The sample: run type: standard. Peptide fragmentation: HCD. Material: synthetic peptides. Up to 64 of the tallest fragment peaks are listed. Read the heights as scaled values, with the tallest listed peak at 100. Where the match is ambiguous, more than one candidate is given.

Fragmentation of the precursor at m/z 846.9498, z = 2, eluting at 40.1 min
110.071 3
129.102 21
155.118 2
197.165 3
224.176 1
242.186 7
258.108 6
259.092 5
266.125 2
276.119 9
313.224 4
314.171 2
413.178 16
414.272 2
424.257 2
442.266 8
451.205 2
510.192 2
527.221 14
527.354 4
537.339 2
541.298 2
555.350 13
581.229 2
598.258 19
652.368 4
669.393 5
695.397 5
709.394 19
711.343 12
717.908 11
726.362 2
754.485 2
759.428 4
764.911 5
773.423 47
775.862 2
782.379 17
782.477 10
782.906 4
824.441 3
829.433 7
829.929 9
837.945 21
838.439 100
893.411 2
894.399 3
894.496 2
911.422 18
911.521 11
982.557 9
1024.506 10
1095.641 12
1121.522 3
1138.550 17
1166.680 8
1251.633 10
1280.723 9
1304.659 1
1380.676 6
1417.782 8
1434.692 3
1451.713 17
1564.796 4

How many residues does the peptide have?
The peptide has 15 residues.

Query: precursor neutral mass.
First m/z − 1.00728, then × 2: 1691.885 Da.

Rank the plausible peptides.
KIAELNLEALANHQE
Confidence: 99%

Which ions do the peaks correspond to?
276.119 y2 | 413.178 y3 | 527.221 y4 | 598.258 y5 | 711.343 y6 | 782.379 y7 | 911.422 y8 | 1024.506 y9 | 1138.550 y10 | 1251.633 y11 | 1380.676 y12 | 1451.713 y13 | 726.362 y13^2+ | 1564.796 y14 | 782.906 y14^2+ | 242.186 b2 | 313.224 b3 | 442.266 b4 | 555.350 b5 | 669.393 b6 | 782.477 b7 | 911.521 b8 | 982.557 b9 | 1095.641 b10 | 1166.680 b11 | 1280.723 b12 | 1417.782 b13 | 709.394 b13^2+ | 773.423 b14^2+ | 258.108 y2-18 | 259.092 y2-17 | 510.192 y4-17 | 581.229 y5-17 | 893.411 y8-18 | 894.399 y8-17 | 1121.522 y10-17 | 1434.692 y13-17 | 224.176 b2-18 | 424.257 b4-18 | 537.339 b5-18 | 652.368 b6-17 | 894.496 b8-17 | 764.911 b14-17^2+ | 414.272 a4 | 527.354 a5 | 754.485 a7 | 837.945 precursor-18^2+ | 838.439 precursor-17^2+ | 266.125 HQ internal | 314.171 IAE internal | 451.205 ANHQ internal | 110.071 imm. H